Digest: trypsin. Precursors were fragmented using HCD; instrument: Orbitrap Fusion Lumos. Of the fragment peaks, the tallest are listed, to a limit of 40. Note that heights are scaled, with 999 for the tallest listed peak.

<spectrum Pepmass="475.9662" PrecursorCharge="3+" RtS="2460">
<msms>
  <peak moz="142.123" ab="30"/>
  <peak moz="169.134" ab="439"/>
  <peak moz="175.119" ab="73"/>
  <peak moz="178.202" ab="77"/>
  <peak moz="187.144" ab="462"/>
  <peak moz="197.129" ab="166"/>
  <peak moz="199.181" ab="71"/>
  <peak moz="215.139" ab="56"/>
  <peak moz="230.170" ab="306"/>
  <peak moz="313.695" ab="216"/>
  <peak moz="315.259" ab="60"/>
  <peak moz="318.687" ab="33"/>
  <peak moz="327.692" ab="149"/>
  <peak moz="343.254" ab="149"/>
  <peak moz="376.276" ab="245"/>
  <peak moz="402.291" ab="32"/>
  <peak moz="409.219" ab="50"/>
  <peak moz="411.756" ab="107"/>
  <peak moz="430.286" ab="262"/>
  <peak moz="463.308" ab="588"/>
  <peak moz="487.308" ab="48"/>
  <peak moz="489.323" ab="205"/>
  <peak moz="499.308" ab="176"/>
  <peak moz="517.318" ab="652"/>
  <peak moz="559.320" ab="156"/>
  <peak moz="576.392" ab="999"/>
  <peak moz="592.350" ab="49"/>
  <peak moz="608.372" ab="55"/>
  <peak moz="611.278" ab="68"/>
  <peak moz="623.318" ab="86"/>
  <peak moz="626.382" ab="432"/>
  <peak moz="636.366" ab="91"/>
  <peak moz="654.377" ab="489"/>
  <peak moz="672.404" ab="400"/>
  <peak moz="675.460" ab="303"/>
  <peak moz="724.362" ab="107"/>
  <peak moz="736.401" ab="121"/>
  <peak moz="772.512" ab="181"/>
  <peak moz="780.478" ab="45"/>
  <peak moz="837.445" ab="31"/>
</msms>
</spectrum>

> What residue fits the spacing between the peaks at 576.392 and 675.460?
The spacing of 99.068 matches valine (V), whose residue mass is 99.068.

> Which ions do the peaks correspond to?
ion	m/z
y3	576.392
b3	517.318
y2	463.308
b4	654.377
int(PV-CO)	169.134
a4	626.382
intact tag	230.170
y4	675.460
b2	430.286
y1	376.276
a3	489.323
y5	772.512
b3-H2O	499.308
int(PV)	197.129
b4^2	327.692
b1	343.254
b4-H2O	636.366
a1	315.259
b4-H2O^2	318.687
a2	402.291

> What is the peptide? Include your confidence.
(tmt)-LSSHPVLSK(tmt)
Confidence: almost certain, 99%

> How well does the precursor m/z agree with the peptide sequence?
The mass error is +0.8 ppm, as the calculated m/z is 475.9658.

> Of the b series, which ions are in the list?
b1, b2, b3 and b4.